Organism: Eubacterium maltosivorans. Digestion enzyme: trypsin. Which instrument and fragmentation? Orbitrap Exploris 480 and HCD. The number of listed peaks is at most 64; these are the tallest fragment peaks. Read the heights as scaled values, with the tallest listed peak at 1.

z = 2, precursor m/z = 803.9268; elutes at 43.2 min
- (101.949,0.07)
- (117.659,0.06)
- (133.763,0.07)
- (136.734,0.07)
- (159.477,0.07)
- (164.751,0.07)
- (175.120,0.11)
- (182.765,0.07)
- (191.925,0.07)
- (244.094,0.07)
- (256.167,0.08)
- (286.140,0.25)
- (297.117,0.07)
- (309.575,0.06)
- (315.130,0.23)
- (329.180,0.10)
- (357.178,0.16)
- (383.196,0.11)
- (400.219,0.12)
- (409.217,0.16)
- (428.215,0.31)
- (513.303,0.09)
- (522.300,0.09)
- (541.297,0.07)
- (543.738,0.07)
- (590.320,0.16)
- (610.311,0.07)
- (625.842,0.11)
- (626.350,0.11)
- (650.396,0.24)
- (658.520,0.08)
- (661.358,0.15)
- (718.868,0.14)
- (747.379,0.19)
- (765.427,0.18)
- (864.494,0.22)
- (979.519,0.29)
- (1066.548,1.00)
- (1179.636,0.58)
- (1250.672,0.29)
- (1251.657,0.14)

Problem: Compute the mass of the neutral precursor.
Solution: Neutral mass: 1605.839 Da; formula: (m/z − 1.00728) × 2.

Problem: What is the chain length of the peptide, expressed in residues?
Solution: Number of residues: 15.

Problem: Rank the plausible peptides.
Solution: LGDAALSDVDKIYAR [almost certain]

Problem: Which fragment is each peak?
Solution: y_1 +R at 175.120; y_3 +YA at 409.217; y_4 +I at 522.300; y_5 +K at 650.396; y_6 +D at 765.427; y_7 +V at 864.494; y_8 +D at 979.519; y_9 +S at 1066.548; y_10 +L at 1179.636; y_10^2+ at 590.320; y_11 +A at 1250.672; y_11^2+ at 625.842; y_12^2+ +A at 661.358; y_13^2+ +D at 718.868; y_14^2+ +G at 747.379; b_3 +LGD at 286.140; b_4 +A at 357.178; b_5 +A at 428.215; b_6 +L at 541.297; b_7-H2O at 610.311; a_4 at 329.180; a_5 at 400.219; a_6 at 513.303; int GDA at 244.094; int AAL at 256.167; int GDAA at 315.130

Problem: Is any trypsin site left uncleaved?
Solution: Yes, 1; the enzyme did not cut after K11.

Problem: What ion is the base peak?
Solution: What appears at m/z 1066.548 is y_9, namely the last 9 residues (SDVDKIYAR), charge 1+.

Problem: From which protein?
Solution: V-type ATP synthase beta chain (atpB, A0A4P9C4Y7), residues 389 to 403.

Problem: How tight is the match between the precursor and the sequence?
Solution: Compared with the calculated m/z (803.9254), the error amounts to +1.7 ppm.